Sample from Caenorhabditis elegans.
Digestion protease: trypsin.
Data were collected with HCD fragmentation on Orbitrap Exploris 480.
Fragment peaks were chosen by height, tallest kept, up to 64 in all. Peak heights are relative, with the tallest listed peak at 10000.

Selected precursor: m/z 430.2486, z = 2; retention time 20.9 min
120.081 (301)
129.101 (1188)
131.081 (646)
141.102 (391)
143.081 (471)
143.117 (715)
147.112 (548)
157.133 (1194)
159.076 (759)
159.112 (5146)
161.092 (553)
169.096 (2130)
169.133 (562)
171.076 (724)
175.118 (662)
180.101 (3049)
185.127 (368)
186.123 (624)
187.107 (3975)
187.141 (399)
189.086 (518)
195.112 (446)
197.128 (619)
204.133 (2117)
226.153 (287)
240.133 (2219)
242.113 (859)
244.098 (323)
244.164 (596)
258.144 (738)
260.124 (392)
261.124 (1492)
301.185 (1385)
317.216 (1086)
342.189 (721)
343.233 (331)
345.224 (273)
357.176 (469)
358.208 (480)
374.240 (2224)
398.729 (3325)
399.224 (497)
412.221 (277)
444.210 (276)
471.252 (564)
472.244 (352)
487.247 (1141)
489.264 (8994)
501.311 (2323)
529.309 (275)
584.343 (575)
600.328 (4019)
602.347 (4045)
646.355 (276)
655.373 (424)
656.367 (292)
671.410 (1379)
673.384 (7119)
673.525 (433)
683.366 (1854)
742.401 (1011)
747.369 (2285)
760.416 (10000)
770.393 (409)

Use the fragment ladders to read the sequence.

Precursor: m/z 430.2486; charge: 2+; neutral mass: 858.483 Da.

Start at 19.018 (water plus a proton) and follow the y series from the C-terminus:
y1 147.112: +128.094 = K
y2 204.133: +57.021 = G
y3 317.216: +113.083 = L/I
y4 374.240: +57.024 = G
y5 489.264: +115.024 = a gap consistent with D
y6 602.347: +113.083 = L/I
y7 673.384: +71.037 = A
y8 760.416: +87.032 = S
End of the y ladder to MH+: 99.07 = V

b-ion series, N-terminus onward, starting at 1.007 (a proton):
b2 187.107: +186.100 = a gap consistent with S + V
b3 258.144: +71.037 = A

From these steps alone: VSAL[gap 115.024]GLGK. Leu and Ile weigh the same, so both are written L.

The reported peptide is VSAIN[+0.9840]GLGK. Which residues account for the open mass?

Gap 115.024 -> N[+0.9840] (115.027)
Peptide mass: 858.481 Da (calculated).

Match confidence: 99%
Assignments: y1 +K = 147.11, y2 +G = 204.13, y3 +L = 317.22, y4 +G = 374.24, y5 +N[+0.9840] = 489.26, y6 +I = 602.35, y7 +A = 673.38, y8 +S = 760.42, b2 +VS = 187.11, b3 +A = 258.14, y1-H2O = 129.10, y2-H2O = 186.12, y8-H2O = 742.40, b2-H2O = 169.10, b3-H2O = 240.13, a2 = 159.11, int(SA-CO) = 131.08, int(AI-CO) = 157.13, int(SA) = 159.08, int(AI) = 185.13, int(AIN[+0.9840]G) = 357.18, int(IN[+0.9840]GL) = 399.22